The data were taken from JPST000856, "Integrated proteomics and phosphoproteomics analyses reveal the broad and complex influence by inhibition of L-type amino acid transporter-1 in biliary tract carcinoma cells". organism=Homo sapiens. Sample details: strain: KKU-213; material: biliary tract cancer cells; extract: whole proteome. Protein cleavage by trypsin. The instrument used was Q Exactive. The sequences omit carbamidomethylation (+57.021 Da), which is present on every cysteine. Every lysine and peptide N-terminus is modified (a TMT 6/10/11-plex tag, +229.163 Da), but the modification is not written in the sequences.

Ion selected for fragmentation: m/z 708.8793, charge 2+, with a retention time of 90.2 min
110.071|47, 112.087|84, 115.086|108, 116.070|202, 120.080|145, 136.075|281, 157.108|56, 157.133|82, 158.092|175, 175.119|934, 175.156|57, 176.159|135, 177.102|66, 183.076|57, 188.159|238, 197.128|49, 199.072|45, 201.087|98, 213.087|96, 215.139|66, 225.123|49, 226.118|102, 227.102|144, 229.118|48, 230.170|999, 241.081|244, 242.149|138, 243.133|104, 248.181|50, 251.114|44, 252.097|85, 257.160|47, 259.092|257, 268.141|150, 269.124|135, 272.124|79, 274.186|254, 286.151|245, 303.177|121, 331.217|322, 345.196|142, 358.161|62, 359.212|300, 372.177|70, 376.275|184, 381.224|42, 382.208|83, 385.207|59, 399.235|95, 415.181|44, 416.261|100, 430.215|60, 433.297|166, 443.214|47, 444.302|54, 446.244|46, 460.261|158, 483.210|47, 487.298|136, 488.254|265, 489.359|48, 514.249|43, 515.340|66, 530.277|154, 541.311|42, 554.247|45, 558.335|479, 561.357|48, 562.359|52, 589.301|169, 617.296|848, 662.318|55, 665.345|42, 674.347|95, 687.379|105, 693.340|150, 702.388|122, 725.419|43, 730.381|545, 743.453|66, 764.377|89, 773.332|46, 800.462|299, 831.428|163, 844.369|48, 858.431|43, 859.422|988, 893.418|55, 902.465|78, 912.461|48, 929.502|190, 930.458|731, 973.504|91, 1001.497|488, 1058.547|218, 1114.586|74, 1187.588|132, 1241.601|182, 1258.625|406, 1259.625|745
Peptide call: Q[+0.9840]EELEAALQR [0.99]
Calculated monoisotopic mass: 1415.7459 Da | Share of listed intensity explained: 64% | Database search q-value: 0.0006 | Source protein: Keratin, type II cytoskeletal 7 (KRT7, P08729) | Location: 354-363 | Taxon: Homo sapiens | Precursor neutral mass: 1415.744 Da
Peak assignments:
m/z 112.09: Imm-R-NH3
m/z 157.11: y1-H2O
m/z 158.09: y1-NH3
m/z 175.12: y1
m/z 183.08: int(EA-H2O)
m/z 201.09: int(EA)
m/z 215.14: int(EL-CO)
m/z 225.12: int(EL-H2O)
m/z 230.17: tag ion
m/z 241.08: int(EE-H2O)
m/z 242.15: int(LQ)
m/z 243.13: int(EL)
m/z 259.09: int(EE)
m/z 272.12: int(EAA)
m/z 286.15: y2-NH3
m/z 303.18: y2
m/z 331.22: a1
m/z 359.21: b1
m/z 372.18: int(EEL)
m/z 385.21: int(LEAA)
m/z 399.24: y3-NH3
m/z 416.26: y3
m/z 443.21: int(ELEA)
m/z 460.26: a2
m/z 487.30: y4
m/z 488.25: b2
m/z 541.31: y5-NH3
m/z 558.34: y5
m/z 589.30: a3
m/z 617.30: b3
m/z 687.38: y6
m/z 702.39: a4
m/z 730.38: b4
m/z 800.46: y7
m/z 831.43: a5
m/z 859.42: b5
m/z 902.47: a6
m/z 929.50: y8
m/z 930.46: b6
m/z 973.50: a7
m/z 1001.50: b7
m/z 1058.55: y9
m/z 1114.59: b8